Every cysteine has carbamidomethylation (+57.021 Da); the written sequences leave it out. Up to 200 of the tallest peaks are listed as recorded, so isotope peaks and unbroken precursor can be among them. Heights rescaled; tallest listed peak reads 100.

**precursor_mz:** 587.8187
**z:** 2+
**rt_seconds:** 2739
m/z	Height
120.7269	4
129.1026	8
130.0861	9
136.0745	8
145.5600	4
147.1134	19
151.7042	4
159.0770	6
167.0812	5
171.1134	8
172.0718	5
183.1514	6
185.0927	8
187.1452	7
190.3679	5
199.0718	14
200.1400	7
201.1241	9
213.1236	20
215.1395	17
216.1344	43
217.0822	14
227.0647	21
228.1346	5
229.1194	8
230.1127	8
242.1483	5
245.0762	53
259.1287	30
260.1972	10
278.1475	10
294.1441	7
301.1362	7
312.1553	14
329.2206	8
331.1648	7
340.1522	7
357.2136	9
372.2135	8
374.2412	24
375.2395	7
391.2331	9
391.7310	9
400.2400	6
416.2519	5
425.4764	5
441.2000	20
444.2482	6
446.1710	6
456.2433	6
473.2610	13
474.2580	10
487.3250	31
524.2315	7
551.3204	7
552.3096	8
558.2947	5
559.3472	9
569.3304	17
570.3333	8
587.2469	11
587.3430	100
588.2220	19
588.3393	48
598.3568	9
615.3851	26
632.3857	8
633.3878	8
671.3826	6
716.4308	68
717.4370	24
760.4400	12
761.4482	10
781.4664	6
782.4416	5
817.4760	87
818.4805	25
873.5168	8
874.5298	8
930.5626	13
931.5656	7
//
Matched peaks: 147.1134 [y1 +K]; 260.1972 [y2 +L]; 374.2412 [y3 +N]; 487.3250 [y4 +I]; 615.3851 [y5 +Q]; 716.4308 [y6 +T]; 817.4760 [y7 +T]; 930.5626 [y8 +I]; 245.0762 [b2 +ED]; 129.1026 [y1-H2O]; 130.0861 [y1-NH3]; 357.2136 [y3-NH3]; 598.3568 [y5-NH3]; 400.2400 [y7-H2O²⁺]; 227.0647 [b2-H2O]; 340.1522 [b3-H2O]; 441.2000 [b4-H2O]; 217.0822 [a2]; 187.1452 [int. IT-CO]; 200.1400 [int. IN-CO]; 201.1241 [int. DI-CO]; 215.1395 [int. IT]; 228.1346 [int. IN]; 229.1194 [int. DI]; 230.1127 [int. TQ]; 242.1483 [int. QI]; 444.2482 [int. ITTQ]; 717.4370 [y6+i]; 818.4805 [y7+i]; 931.5656 [y8+i]
Best hit: EDITTQINLK [99%]
Formula: C50H87N13O19
Calculated mass: 1173.6241 Da
Explained intensity: 48%
Cleavages seen: 8 of 9
From protein: Superoxide dismutase (AO090003001062, Q2UJV1)
Precursor neutral mass: 1173.623 Da

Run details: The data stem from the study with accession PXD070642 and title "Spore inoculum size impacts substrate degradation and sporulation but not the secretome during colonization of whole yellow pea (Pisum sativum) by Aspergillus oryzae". The study's record names Lathyrus oleraceus and Aspergillus oryzae RIB40. The sample: material: aqueous extract of colonized pea; time: 7 days; medium: whole yellow pea (solid-state fermentation). The proteins underwent trypsin digestion. The instrument in this experiment was Orbitrap Exploris 480.